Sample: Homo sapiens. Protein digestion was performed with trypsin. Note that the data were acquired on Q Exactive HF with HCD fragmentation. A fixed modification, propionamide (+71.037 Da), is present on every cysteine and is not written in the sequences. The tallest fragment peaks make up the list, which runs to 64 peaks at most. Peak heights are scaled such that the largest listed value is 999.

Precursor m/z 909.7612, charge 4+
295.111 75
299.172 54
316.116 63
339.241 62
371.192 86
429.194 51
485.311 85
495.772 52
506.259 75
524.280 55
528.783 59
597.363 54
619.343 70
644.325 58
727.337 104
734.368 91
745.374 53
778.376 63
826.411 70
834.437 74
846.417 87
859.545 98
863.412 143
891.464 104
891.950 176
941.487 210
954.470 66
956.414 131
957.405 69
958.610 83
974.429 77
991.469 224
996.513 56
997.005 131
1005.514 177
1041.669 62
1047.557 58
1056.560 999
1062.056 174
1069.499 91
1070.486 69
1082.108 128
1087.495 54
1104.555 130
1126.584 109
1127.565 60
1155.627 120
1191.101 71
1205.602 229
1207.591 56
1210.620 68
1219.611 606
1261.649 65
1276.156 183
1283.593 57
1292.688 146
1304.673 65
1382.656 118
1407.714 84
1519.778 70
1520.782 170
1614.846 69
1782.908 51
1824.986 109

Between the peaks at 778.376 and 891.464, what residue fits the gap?
The gap is 113.088, which matches leucine or isoleucine (L/I), residue mass 113.084.

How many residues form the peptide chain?
33 residues.

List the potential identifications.
FM(ox)PVSSLIVGVDLVPIKPLPNVVTLQQ(deam)DITTER (98%)

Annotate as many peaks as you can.
1205.602 y10, 991.469 y8, 863.412 y7, 1104.555 y9, 1082.108 y19²⁺, 1824.986 y16, 891.464 b8, 734.368 y6, 371.192 int LQQ(deam), 295.111 b2, 506.259 y4, 619.343 y5, 1614.846 y14, 1304.673 y11, 1261.649 b12, 778.376 b7, 339.241 int PIK, 644.325 y11-NH3²⁺, 1047.557 b10, 597.363 int PVSSLI